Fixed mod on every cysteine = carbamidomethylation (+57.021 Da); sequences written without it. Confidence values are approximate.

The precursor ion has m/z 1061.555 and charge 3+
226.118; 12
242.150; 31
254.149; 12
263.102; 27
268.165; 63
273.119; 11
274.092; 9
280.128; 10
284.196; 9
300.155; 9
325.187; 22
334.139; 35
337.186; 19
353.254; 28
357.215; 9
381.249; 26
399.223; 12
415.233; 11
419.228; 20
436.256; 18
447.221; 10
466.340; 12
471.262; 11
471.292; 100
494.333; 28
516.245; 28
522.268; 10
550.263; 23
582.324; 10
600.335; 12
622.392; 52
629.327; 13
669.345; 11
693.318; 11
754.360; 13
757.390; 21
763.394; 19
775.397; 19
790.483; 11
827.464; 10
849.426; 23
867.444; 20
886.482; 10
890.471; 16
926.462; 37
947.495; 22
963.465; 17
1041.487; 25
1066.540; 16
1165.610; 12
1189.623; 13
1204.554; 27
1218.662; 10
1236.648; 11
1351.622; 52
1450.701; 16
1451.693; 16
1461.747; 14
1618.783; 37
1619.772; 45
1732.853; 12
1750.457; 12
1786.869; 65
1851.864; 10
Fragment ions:
- 471.292: y4
- 600.335: y5
- 763.394: y6
- 926.462: y7
- 1041.487: y8
- 1204.554: y9
- 1351.622: y10
- 1450.701: y11
- 1618.783: y13
- 1786.869: y15
- 263.102: b2
- 334.139: b3
- 447.221: b4
- 775.397: b7
- 357.215: y3-NH3
- 582.324: y5-H2O
- 757.390: b7-H2O
- 419.228: a4
- 268.165: internal PIG
- 284.196: internal IGL
- 300.155: internal DAI
- 325.187: internal PNI
- 337.186: internal PAPA
- 381.249: internal PIGL
- 415.233: internal PAVF
- 436.256: internal PAPAV
- 494.333: internal PIGLL
- 622.392: internal PIGLLQ
- 1451.693: y11 M+1
- 1619.772: y13 M+1
Likeliest peptide: FDAIQTVPIGLLQPAPAVFYDYYEPNIK, 99%
Mods: none
Elemental formula: C153H224N32O42
Calculated mass: 3181.6376 Da
Backbone bonds with an ion: 14 of 27
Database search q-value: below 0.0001
Observed mass: 3181.643 Da

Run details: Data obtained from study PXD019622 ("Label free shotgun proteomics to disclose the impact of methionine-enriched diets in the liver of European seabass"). The sample was obtained from Dicentrarchus labrax. Recorded for this sample: material: liver; time: 85 days of feeding. Protein digestion was performed with trypsin. Tandem mass spectra were obtained on Q Exactive.